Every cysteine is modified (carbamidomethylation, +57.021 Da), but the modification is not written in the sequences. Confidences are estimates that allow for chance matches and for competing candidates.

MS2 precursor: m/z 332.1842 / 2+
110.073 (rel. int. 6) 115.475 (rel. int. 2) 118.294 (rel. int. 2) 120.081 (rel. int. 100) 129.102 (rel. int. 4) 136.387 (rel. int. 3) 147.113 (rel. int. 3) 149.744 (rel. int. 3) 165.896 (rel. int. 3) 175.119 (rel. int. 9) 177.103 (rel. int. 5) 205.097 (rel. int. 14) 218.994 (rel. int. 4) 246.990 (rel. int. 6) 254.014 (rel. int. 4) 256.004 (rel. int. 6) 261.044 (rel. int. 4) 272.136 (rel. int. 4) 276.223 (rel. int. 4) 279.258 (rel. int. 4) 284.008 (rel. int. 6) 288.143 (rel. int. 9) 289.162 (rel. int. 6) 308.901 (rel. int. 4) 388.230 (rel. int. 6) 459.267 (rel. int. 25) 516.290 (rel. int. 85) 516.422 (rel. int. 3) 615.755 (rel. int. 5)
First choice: FGAVNR
Probability correct: 99%
Modifications: none
Intensity explained: 75%
Bond coverage: 5 of 5
Observed mass: 662.354 Da
Stretches of unproven order: none
Peaks accounted for: 175.119 (y1) | 289.162 (y2) | 388.230 (y3) | 459.267 (y4) | 516.290 (y5) | 205.097 (b2) | 272.136 (y2-NH3) | 177.103 (a2) | 120.081 (imm F)

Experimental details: Origin (species): Homo sapiens. Proteins were subjected to digestion with trypsin. The technique used to fragment the peptides was HCD.